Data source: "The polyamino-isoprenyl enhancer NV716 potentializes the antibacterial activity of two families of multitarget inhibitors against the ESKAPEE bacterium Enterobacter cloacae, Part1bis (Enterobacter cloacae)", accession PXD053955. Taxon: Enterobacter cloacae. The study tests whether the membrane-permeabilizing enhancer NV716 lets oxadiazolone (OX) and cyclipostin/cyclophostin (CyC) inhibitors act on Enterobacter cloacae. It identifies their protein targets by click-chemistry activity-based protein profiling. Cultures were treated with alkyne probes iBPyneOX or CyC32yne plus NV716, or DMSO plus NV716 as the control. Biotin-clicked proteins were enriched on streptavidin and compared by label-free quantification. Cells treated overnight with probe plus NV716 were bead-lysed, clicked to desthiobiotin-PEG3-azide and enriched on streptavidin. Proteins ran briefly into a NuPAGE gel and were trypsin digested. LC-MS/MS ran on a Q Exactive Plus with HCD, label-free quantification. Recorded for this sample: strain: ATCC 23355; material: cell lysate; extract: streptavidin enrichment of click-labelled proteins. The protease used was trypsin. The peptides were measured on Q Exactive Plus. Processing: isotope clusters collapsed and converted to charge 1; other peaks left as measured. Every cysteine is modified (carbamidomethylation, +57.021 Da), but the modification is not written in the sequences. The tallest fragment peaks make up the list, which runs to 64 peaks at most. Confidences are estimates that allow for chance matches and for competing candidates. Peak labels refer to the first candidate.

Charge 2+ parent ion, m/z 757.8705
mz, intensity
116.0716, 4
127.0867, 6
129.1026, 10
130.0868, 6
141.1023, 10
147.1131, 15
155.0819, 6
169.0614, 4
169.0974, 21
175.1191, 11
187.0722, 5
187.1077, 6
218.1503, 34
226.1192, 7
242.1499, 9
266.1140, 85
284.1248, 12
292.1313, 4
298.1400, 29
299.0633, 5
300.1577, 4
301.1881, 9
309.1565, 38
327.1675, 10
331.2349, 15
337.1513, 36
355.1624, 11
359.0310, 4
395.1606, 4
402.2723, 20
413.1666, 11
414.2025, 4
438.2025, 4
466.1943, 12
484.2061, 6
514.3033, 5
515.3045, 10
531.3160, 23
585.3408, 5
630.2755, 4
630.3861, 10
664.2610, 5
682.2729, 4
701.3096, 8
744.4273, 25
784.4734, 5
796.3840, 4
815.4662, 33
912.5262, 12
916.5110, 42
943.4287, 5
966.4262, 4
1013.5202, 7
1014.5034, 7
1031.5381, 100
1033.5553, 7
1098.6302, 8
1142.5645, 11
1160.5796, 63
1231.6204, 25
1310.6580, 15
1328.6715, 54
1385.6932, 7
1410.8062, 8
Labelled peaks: y1 +K = 147.11 | y2 +A = 218.15 | y3 +I = 331.23 | y4 +A = 402.27 | y5 +E = 531.32 | y6 +V = 630.39 | y7 +N = 744.43 | y8 +A = 815.47 | y9 +T = 916.51 | y10 +D = 1031.54 | y11 +E = 1160.58 | y12 +A = 1231.62 | y13 +P = 1328.67 | y14 +G = 1385.69 | b2 +EG = 187.07 | b3 +P = 284.12 | b4 +A = 355.16 | b5 +E = 484.21 | y1-H2O = 129.10 | y1-NH3 = 130.09 | y10-H2O = 1013.52 | y11-H2O = 1142.56 | y13-H2O = 1310.66 | b2-H2O = 169.06 | b3-H2O = 266.11 | b4-H2O = 337.15 | b5-H2O = 466.19 | b7-H2O = 682.27 | b10-H2O = 966.43 | a4 = 327.17 | int. GP-CO = 127.09 | int. PA-CO = 141.10 | int. GP = 155.08 | int. PA = 169.10 | int. GPA = 226.12 | int. PAE = 298.14 | int. VEA = 300.16 | int. PAED = 413.17 | int. ANVE = 414.20
Shortlist: {"EGPAEDTANVEAIAK": "99%"}
Modified residues: none | Chemical formula: C63H103N17O26 | Monoisotopic mass: 1513.7260 Da | Mass error: +0.3 ppm | Backbone bonds with an ion: 14 of 14 | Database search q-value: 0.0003 | Order taken from the database: none